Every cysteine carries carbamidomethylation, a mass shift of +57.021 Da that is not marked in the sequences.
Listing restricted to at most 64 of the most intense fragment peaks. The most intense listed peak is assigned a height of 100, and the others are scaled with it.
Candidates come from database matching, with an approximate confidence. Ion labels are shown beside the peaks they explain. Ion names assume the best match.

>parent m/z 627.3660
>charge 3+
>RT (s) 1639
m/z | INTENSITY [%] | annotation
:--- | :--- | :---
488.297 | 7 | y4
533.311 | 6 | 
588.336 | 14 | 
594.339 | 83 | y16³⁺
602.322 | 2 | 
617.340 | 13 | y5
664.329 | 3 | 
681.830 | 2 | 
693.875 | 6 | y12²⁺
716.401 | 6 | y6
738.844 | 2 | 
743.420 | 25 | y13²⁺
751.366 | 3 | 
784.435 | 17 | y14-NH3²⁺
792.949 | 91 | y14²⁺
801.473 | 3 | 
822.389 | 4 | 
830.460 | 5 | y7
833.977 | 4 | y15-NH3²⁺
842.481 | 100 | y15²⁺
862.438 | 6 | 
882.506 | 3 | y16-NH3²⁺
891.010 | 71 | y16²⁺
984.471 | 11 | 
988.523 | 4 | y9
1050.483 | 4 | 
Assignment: VPVVVRLEGTNVEQGKR
Estimated confidence: very high
Formula: C81H142N26O25; Theoretical neutral mass: 1879.0639 Da; Error: +6.5 ppm; Observed mass: 1879.076 Da; Stretches of unproven order: R6-E8, G9-T10, Q14-R17

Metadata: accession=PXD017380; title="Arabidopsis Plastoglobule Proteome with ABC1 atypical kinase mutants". The material is from Arabidopsis thaliana. Recorded for this sample: strain: Col-0; time: 2.5 weeks growth; medium: soil, 16 hour photoperiod. Digested with trypsin. Acquired on Q Exactive.